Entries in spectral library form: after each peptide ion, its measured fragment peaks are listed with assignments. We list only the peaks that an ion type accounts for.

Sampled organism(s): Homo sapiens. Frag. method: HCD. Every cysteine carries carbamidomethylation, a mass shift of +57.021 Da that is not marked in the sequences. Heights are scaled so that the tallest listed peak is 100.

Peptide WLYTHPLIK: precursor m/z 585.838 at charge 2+
```
add_peak(110.071, 5) <imm H>
add_peak(129.102, 6) <y(1)-H2O+>
add_peak(130.086, 14) <y(1)-NH3+>
add_peak(136.076, 5) <imm Y>
add_peak(147.112, 13) <y(1)+>
add_peak(159.091, 45) <imm W>
add_peak(199.180, 16) <internal LI-CO>
add_peak(211.144, 8) <internal PL>
add_peak(227.175, 14) <internal LI>
add_peak(260.196, 13) <y(2)+>
add_peak(272.176, 94) <a(2)+>
add_peak(300.170, 14) <b(2)+>
add_peak(470.332, 53) <y(4)+>
add_peak(577.320, 24) <p-NH3++>
add_peak(708.434, 27) <y(6)+>
add_peak(871.501, 100) <y(7)+>
add_peak(984.584, 14) <y(8)+>
```
Est. probability: 99%

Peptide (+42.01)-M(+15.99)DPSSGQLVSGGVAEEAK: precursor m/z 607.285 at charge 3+
```
add_peak(129.102, 10) <y(1)-H2O+>
add_peak(145.061, 2) <internal SG>
add_peak(147.113, 7) <y(1)+>
add_peak(158.092, 6) <internal GQ-CO>
add_peak(162.059, 10) <a(1)+>
add_peak(185.092, 6) <internal PS>
add_peak(186.087, 17) <internal GQ>
add_peak(190.053, 98) <b(1)+>
add_peak(200.139, 21) <y(2)-H2O+>
add_peak(201.087, 2) <internal AE>
add_peak(202.082, 4) <internal SGG>
add_peak(213.087, 7) <internal DP>
add_peak(218.150, 9) <y(2)+>
add_peak(228.134, 6) <internal GVA>
add_peak(241.082, 7) <b(2)-CH4SO+>
add_peak(273.119, 4) <internal SGQ>
add_peak(282.108, 4) <internal DPS-H2O>
add_peak(300.120, 6) <internal DPS>
add_peak(301.152, 5) <internal VSGG>
add_peak(305.080, 16) <b(2)+>
add_peak(329.181, 6) <y(3)-H2O+>
add_peak(330.130, 4) <internal AEE>
add_peak(347.193, 6) <y(3)+>
add_peak(386.203, 3) <internal SGQL>
add_peak(387.149, 3) <internal DPSS>
add_peak(401.165, 2) <internal AEEA>
add_peak(402.133, 4) <b(3)+>
add_peak(457.204, 18) <internal PSSGQ>
add_peak(476.236, 11) <y(4)+>
add_peak(489.163, 2) <b(4)+>
add_peak(547.272, 25) <y(5)+>
add_peak(558.188, 5) <b(5)-H2O+>
add_peak(570.288, 13) <internal PSSGQL>
add_peak(615.213, 5) <b(6)-H2O+>
add_peak(646.341, 5) <y(6)+>
add_peak(697.282, 4) <b(7)-CH4SO+>
add_peak(703.365, 15) <y(7)+>
add_peak(743.272, 3) <b(7)-H2O+>
add_peak(758.390, 11) <y(16)++>
add_peak(760.383, 35) <y(8)+>
add_peak(761.272, 4) <b(7)+>
add_peak(815.901, 2) <y(17)++>
add_peak(829.403, 4) <y(9)-H2O+>
add_peak(847.416, 100) <y(9)+>
add_peak(856.348, 4) <b(8)-H2O+>
add_peak(946.484, 26) <y(10)+>
add_peak(1059.564, 11) <y(11)+>
add_peak(1244.650, 4) <y(13)+>
add_peak(1331.686, 3) <y(14)+>
```
Est. probability: 99%

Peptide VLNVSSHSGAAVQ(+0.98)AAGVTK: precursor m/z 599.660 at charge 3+
```
add_peak(110.071, 14) <imm H>
add_peak(129.102, 28) <y(1)-H2O+>
add_peak(147.112, 10) <y(1)+>
add_peak(185.165, 96) <a(2)+>
add_peak(213.160, 37) <b(2)+>
add_peak(248.160, 31) <y(2)+>
add_peak(327.203, 13) <b(3)+>
add_peak(404.250, 11) <y(4)+>
add_peak(475.282, 9) <y(5)+>
add_peak(546.322, 17) <y(6)+>
add_peak(675.364, 38) <y(7)+>
add_peak(686.347, 53) <y(15)++>
add_peak(735.885, 25) <y(16)++>
add_peak(783.893, 11) <y(17)-H2O++>
add_peak(784.391, 15) <y(17)-NH3++>
add_peak(792.900, 100) <y(17)++>
add_peak(845.469, 11) <y(9)+>
add_peak(849.447, 40) <y(18)++>
add_peak(973.527, 12) <y(11)+>
add_peak(1060.555, 16) <y(12)+>
```
Est. probability: 90%

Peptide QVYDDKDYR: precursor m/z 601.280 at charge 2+
```
add_peak(136.076, 20) <imm Y>
add_peak(158.092, 1) <y(1)-NH3+>
add_peak(175.119, 7) <y(1)+>
add_peak(200.139, 23) <a(2)+>
add_peak(210.124, 8) <b(2)-H2O+>
add_peak(211.108, 2) <b(2)-NH3+>
add_peak(228.134, 7) <b(2)+>
add_peak(244.129, 2) <internal DK>
add_peak(251.102, 2) <internal YD-CO>
add_peak(279.096, 2) <internal YD>
add_peak(321.156, 2) <y(2)-NH3+>
add_peak(338.182, 100) <y(2)+>
add_peak(348.669, 5) <y(5)++>
add_peak(359.156, 2) <internal DDK>
add_peak(394.125, 3) <internal YDD>
add_peak(453.210, 7) <y(3)+>
add_peak(487.713, 8) <y(7)++>
add_peak(489.199, 1) <b(4)-NH3+>
add_peak(537.249, 2) <y(8)++>
add_peak(581.306, 13) <y(4)+>
add_peak(592.273, 26) <p-H2O++>
add_peak(592.766, 37) <p-NH3++>
add_peak(603.244, 6) <b(5)-H2O+>
add_peak(696.333, 15) <y(5)+>
add_peak(793.340, 2) <y(6)-H2O+>
add_peak(811.355, 16) <y(6)+>
add_peak(846.365, 10) <b(7)-H2O+>
add_peak(847.351, 18) <b(7)-NH3+>
add_peak(974.420, 50) <y(7)+>
```
Est. probability: 99%